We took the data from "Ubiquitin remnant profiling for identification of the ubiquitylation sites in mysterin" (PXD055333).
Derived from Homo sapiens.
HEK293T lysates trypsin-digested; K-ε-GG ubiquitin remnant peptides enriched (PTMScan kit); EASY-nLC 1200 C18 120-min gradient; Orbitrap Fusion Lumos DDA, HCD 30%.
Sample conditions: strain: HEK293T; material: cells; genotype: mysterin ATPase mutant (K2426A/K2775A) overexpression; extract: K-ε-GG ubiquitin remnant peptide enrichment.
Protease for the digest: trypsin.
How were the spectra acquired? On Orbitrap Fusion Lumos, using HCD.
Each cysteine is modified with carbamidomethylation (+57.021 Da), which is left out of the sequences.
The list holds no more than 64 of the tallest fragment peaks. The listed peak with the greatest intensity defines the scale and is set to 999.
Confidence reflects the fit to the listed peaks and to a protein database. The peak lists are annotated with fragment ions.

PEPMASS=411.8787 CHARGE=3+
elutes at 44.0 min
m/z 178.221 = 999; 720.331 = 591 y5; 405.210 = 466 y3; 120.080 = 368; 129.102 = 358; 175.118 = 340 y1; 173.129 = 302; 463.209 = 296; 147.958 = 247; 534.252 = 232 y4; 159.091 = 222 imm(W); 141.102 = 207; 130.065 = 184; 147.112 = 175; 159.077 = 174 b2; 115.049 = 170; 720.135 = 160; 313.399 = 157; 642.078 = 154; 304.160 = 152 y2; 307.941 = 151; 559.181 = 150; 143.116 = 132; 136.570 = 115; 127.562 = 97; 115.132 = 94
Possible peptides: {"ASLK(gg)WETER": 0.99}
Modified residues: a diglycine remnant of ubiquitin on K4 | Elemental formula: C53H84N16O18 | Monoisotopic mass: 1232.6149 Da | Precursor error: -0.5 ppm | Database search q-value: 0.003 | Protein match: Vacuolar-sorting protein SNF8 (SNF8, Q96H20) | Residues whose order the peaks leave open: A1-S2, L3-K4